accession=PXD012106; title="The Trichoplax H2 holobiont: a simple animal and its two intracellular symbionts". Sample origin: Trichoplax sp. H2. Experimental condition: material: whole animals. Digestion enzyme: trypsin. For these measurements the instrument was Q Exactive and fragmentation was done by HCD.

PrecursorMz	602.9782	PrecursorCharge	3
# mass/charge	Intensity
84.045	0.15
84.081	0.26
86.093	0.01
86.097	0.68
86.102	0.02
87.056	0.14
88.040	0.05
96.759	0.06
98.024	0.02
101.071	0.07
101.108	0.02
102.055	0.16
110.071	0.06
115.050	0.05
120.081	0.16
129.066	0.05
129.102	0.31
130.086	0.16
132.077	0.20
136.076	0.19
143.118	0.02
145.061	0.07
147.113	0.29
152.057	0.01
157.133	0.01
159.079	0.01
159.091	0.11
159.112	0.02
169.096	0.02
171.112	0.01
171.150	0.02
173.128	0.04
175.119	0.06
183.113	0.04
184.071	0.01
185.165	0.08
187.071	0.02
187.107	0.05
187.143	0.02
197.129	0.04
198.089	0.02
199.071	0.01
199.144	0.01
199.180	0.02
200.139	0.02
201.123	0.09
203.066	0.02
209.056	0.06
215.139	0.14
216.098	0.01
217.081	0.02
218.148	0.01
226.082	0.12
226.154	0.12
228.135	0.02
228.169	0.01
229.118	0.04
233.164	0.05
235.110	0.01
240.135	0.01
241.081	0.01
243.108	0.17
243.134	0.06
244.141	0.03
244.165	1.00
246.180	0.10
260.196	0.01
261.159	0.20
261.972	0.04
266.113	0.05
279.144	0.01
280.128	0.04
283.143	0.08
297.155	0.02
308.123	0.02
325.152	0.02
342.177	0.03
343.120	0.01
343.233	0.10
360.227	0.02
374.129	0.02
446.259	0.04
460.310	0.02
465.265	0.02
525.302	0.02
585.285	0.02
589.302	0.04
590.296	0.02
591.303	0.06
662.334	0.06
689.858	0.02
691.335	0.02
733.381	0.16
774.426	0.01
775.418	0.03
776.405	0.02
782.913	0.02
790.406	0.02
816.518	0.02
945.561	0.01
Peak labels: 147.113 y1 +K, 246.180 y2 +V, 460.310 y4 +TI, 816.518 y7 +KLD, 945.561 y8 +E, 689.858 y12++, 733.381 y13++ +S, 782.913 y14++ +V, 243.108 b2 +NQ, 342.177 b3 +V, 129.102 y1-H2O, 130.086 y1-NH3, 228.169 y2-H2O, 226.082 b2-NH3, 325.152 b3-NH3, 87.056 a1, 374.129 int. SGND, 84.045 imm(E-H2O), 84.081 imm(K-NH3), 86.097 imm(L/I), 88.040 imm(D), 101.071 imm(Q), 101.108 imm(K), 102.055 imm(E), 120.081 imm(F)
Suggested sequence: NQVSGNDFEKLDTIVK
Confidence in the match: 99%
PTMs: none; Explained intensity: 44%; Cleavages seen: 8 of 15; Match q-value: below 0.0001; Protein match: threonine--tRNA ligase (TRIADDRAFT_50865, B3S7Z1); Residues: 151-166